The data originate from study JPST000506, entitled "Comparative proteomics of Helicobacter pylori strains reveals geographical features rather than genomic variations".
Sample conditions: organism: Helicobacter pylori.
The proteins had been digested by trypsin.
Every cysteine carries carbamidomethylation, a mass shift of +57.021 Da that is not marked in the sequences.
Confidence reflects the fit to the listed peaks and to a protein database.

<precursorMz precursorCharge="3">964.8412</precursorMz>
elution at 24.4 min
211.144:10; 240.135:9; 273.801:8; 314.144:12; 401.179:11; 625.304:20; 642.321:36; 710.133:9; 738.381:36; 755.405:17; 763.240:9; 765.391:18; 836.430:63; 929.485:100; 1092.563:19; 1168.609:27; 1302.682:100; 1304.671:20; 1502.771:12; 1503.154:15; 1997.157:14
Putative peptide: NTNAQLIPPSANGLQAPIYPPTNFTPR
Confidence in the match: probable, 90%
Could also be: nothing close
Modifications: none
Formula: C130H202N36O39
Monoisotopic mass: 2891.4930 Da
Bond coverage: 5 of 26
Observed mass: 2891.502 Da
Annotated peaks:
211.144:10 <int IP>; 240.135:9 <unknown>; 273.801:8 <unknown>; 314.144:12 <int NAQ>; 401.179:11 <b4>; 625.304:20 <unknown>; 642.321:36 <b6>; 710.133:9 <unknown>; 738.381:36 <b7-NH3>; 755.405:17 <b7>; 763.240:9 <unknown>; 765.391:18 <unknown>; 836.430:63 <unknown>; 929.485:100 <y8>; 1092.563:19 <unknown>; 1168.609:27 <unknown>; 1302.682:100 <y11>; 1304.671:20 <unknown>; 1502.771:12 <b15-NH3>; 1503.154:15 <unknown>; 1997.157:14 <unknown>